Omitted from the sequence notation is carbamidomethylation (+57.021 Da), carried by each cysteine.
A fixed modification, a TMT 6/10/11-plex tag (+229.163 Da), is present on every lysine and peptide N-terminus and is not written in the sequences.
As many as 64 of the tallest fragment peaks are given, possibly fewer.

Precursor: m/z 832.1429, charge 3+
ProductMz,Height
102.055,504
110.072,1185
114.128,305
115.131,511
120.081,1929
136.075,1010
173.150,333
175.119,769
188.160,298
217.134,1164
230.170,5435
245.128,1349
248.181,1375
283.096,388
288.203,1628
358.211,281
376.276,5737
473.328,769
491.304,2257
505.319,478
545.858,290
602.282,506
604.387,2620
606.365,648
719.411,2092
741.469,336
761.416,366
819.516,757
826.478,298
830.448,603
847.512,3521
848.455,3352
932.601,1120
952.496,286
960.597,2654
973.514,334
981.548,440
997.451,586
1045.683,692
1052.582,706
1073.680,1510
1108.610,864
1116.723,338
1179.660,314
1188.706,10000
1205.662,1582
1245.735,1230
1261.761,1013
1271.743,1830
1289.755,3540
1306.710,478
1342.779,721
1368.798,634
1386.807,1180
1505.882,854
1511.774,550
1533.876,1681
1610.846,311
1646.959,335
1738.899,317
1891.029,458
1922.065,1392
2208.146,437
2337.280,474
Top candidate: MKEIIDTPFIEDIDK (99%)
Modified residues: only the fixed ones
Elemental formula: C105[13C]12H191N20[15N]3O33S
Calculated mass: 2493.4009 Da
Mass error: +2.4 ppm
Bonds covered: 12 of 14
Annotated peaks: 102.055 -> Imm-E, 120.081 -> Imm-F, 217.134 -> int PF-CO, 230.170 -> tag ion, 245.128 -> int PF, 358.211 -> int PFI, 376.276 -> y1+, 491.304 -> y2+, 602.282 -> int PFIED, 604.387 -> y3+, 719.411 -> y4+, 819.516 -> a3+, 830.448 -> y5-H2O+, 847.512 -> b3+, 848.455 -> y5+, 932.601 -> a4+, 960.597 -> b4+, 1045.683 -> a5+, 1073.680 -> b5+, 1108.610 -> y7+, 1188.706 -> b6+, 1205.662 -> y8+, 1261.761 -> a7+, 1271.743 -> b7-H2O+, 1289.755 -> b7+, 1306.710 -> y9+, 1368.798 -> b8-H2O+, 1386.807 -> b8+, 1505.882 -> a9+, 1533.876 -> b9+, 1646.959 -> b10+, 1891.029 -> b12+

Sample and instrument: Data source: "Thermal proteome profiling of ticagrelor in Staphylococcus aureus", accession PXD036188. The origin of the sample is Staphylococcus aureus. Sample conditions: tmt mix: ticagrelor doses and temperatures (2D thermal proteome profiling). enzyme=trypsin. The mass spectrometer used for acquisition was Q Exactive.